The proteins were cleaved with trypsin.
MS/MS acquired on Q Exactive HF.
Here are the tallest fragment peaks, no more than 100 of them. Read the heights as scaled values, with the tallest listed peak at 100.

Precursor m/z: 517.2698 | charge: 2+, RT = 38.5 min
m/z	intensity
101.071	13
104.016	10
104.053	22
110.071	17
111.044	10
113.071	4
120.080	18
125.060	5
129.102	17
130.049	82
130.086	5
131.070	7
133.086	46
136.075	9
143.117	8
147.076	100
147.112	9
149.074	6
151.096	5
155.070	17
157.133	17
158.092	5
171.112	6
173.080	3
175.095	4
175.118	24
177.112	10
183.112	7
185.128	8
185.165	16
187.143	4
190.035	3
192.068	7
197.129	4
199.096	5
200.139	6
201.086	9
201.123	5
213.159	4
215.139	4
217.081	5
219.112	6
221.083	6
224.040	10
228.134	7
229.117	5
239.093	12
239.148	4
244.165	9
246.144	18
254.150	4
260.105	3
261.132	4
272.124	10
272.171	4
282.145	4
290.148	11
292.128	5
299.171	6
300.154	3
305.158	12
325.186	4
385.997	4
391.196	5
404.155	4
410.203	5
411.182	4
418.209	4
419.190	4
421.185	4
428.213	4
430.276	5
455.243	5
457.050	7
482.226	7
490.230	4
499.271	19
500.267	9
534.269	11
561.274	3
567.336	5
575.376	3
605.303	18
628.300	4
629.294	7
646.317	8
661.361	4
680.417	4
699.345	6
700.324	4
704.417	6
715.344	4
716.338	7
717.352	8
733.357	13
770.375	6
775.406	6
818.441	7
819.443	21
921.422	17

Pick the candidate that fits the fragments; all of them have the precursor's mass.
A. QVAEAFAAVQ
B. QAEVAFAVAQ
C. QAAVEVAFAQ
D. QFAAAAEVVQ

QVAEAFAAVQ (A). Matched b and y fragment ions: 7 for A, 4 for B, 1 for C and 3 for D.

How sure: firm, 99%
Matched peaks:
ion	m/z
y1+	147.076
y2+	246.144
b2+	228.134
b3+	299.171
b4+	428.213
b6+	646.317
b7+	717.352
y1-NH3+	130.049
y2-NH3+	229.117
y3-NH3+	300.154
b3-NH3+	282.145
b4-H2O+	410.203
b4-NH3+	411.182
b5-NH3+	482.226
b6-NH3+	629.294
b7-H2O+	699.345
b7-NH3+	700.324
b8-H2O+	770.375
a1+	101.071
a2+	200.139
internal AEA	272.124
internal AFA	290.148
internal AEAF	419.190
imm. F	120.080
Likely co-fragmented peptide: LGMQALMDR, charge 2, m/z 517.76; its peaks: b2+ 171.112, y1+ 175.118, y3+ 421.185, y4+ 534.269, y5+ 605.303, y8+ 921.422